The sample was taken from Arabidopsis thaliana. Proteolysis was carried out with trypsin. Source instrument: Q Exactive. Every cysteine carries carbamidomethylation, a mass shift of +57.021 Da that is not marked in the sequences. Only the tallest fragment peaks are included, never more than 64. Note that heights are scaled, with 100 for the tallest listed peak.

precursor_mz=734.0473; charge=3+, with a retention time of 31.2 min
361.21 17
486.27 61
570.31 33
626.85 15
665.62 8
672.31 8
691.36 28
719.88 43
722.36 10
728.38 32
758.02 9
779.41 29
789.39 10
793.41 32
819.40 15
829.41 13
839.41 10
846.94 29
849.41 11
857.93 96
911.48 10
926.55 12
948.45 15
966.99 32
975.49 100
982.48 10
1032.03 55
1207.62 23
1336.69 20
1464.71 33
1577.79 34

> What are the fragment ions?
486.27 → y4
819.40 → y7 +GFE
948.45 → y8 +E
846.94 → y14(2+)
911.48 → y15(2+) +E
975.49 → y16(2+) +Q
1032.03 → y17(2+) +L
570.31 → b9(2+)
626.85 → b10(2+) +I
691.36 → b11(2+) +E
719.88 → b12(2+) +G
793.41 → b13(2+) +F
857.93 → b14(2+) +E
966.99 → y16-NH3(2+)
849.41 → b14-NH3(2+)
728.38 → prec-NH3(3+)

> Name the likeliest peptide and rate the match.
HLQEFRLTNIEGFEPNQK
Estimated confidence: 99%
Other candidates: nothing close

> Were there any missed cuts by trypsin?
1; cleavage was missed after R6.

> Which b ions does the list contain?
b9, b10, b11, b12, b13 and b14.

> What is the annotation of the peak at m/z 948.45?
The ion observed at m/z 948.45 is y8. It represents the last 8 residues (EGFEPNQK), charge 1+.